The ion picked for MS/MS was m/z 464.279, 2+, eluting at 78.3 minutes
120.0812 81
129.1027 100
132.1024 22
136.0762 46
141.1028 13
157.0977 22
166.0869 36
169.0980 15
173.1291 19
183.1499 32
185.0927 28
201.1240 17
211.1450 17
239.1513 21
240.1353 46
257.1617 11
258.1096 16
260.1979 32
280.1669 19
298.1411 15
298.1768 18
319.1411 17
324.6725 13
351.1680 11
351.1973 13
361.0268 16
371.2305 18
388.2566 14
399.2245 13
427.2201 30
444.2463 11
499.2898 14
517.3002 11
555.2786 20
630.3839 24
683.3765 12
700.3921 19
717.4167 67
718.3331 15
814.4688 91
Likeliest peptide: LPSLEQKL (99%)
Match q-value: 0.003; Source protein: Collagen alpha-3(VI) chain (COL6A3, P12111); Observed mass: 926.543 Da; Stretches of unproven order: none
Ions assigned:
  132.1024 y1
  183.1499 a2
  211.1450 b2
  260.1979 y2
  280.1669 b3-H2O
  298.1768 b3
  371.2305 y3-NH3
  388.2566 y3
  399.2245 y7-NH3^2+
  427.2201 int. PSLE
  499.2898 y4-H2O
  517.3002 y4
  555.2786 int. PSLEQ
  630.3839 y5
  683.3765 int. PSLEQK
  700.3921 y6-NH3
  717.4167 y6
  814.4688 y7

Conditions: The specimen is from Homo sapiens. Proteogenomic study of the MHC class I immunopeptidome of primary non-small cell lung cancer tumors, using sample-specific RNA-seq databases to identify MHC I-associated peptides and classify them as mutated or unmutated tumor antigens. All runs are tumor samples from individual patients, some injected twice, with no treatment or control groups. Prep note: protease digestion skipped. Data were collected on orbitrap.